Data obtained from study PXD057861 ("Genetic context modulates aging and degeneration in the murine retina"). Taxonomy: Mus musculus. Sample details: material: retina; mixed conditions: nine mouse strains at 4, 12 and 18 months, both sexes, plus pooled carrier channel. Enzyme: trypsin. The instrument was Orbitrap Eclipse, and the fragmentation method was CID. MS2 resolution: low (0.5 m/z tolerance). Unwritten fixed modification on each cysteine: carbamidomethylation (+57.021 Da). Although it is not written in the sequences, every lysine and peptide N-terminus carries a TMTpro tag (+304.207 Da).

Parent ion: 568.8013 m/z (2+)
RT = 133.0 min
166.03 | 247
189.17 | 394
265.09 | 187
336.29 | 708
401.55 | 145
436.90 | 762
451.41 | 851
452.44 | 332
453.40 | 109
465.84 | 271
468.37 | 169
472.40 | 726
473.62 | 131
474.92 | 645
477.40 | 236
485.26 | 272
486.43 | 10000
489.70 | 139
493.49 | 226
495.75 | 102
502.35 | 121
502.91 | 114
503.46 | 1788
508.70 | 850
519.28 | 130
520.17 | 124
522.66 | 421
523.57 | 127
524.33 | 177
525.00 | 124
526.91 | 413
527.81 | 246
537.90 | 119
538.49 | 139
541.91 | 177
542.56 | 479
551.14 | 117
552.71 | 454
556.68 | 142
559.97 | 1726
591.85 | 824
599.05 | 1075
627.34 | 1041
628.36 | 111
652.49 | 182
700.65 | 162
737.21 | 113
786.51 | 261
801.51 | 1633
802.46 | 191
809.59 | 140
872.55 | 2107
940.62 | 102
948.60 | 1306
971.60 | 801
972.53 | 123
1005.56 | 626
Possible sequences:
#1 FFTGDVF	highly likely
Elemental formula: C50[13C]7H78N8[15N]2O14 | Monoisotopic mass: 1135.5875 Da | Precursor error: +0.5 ppm | Bonds covered: 2 of 6 | Protein match: SUMO-activating enzyme subunit 1 (Sae1, Q9R1T2) | Cleavage: one end was not made by the enzyme
What each peak is: b5 at 872.55, precursor-18(2+) at 559.97, b6 at 971.60, y1 at 166.03, b6 M+1 at 972.53